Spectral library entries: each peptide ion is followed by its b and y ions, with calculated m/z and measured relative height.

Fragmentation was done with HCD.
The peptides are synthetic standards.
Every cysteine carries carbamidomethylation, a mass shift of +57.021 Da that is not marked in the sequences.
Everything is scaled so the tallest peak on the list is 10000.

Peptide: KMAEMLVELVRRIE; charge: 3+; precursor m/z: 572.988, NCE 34
148.0604/300 <y(1)+>;
260.1427/300 <b(2)+>;
393.2532/600 <y(6)++>;
507.3087/200 <y(8)++>;
563.8508/400 <y(9)++>;
629.3710/1500 <y(10)++>;
693.8923/1500 <y(11)++>;
729.4109/10000 <y(12)++>;
794.9311/10000 <y(13)++>

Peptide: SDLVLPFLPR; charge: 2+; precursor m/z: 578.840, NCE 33
203.0663/600 <b(2)+>;
272.1717/500 <y(2)+>;
315.1921/1000 <y(5)++>;
316.1503/5601 <b(3)+>;
371.7342/200 <y(6)++>;
385.2558/200 <y(3)+>;
415.2187/2000 <b(4)+>;
528.3028/200 <b(5)+>;
532.3242/300 <y(4)+>;
629.3770/10000 <y(5)+>;
742.4610/3899 <y(6)+>;
841.5294/1500 <y(7)+>;
954.6135/200 <y(8)+>

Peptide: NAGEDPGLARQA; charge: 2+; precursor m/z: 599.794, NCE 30
186.0873/3799 <b(2)+>;
218.1135/100 <y(2)+>;
243.1088/800 <b(3)+>;
356.7086/1700 <y(7)++>;
372.1514/600 <b(4)+>;
374.2146/500 <y(3)+>;
414.2221/300 <y(8)++>;
445.2518/1300 <y(4)+>;
487.1783/900 <b(5)+>;
542.7727/200 <y(11)++>;
558.3358/300 <y(5)+>;
615.3573/600 <y(6)+>;
712.4100/10000 <y(7)+>;
825.3737/200 <b(9)+>;
827.4370/2000 <y(8)+>;
956.4796/600 <y(9)+>;
1013.5010/3101 <y(10)+>